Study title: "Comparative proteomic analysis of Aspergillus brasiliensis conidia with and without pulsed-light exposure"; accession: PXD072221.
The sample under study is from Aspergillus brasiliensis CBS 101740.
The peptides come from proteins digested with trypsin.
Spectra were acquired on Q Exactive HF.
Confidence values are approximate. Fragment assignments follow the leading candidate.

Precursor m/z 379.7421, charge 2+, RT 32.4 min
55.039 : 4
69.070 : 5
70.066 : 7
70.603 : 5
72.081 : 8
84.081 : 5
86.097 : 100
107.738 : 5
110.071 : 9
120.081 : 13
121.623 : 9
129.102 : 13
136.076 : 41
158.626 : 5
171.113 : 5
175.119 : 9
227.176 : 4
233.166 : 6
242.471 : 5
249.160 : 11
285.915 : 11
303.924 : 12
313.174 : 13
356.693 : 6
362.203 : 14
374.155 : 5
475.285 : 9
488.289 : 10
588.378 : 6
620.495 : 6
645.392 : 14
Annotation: 362.20 y4+, 475.29 y5+, 588.38 y6+, 645.39 y7+, 171.11 b2+, 129.10 y1-H2O+, 84.08 imm(K-NH3), 86.10 imm(L/I)
Hits:
1) IGLLGASK: 95%
Mods: none
Elemental formula: C34H63N9O10
Monoisotopic mass: 757.4698 Da
Error: -0.2 ppm
Intensity explained: 44%
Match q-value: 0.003
Source protein: D-xylose 1-dehydrogenase (NADP(+), D-xylono-1,5-lactone-forming) (ASPBRDRAFT_31884, A0A1L9UEB3)
Protein positions: 30-37
Species: Aspergillus brasiliensis
Precursor neutral mass: 757.470 Da
Stretches of unproven order: G5-K8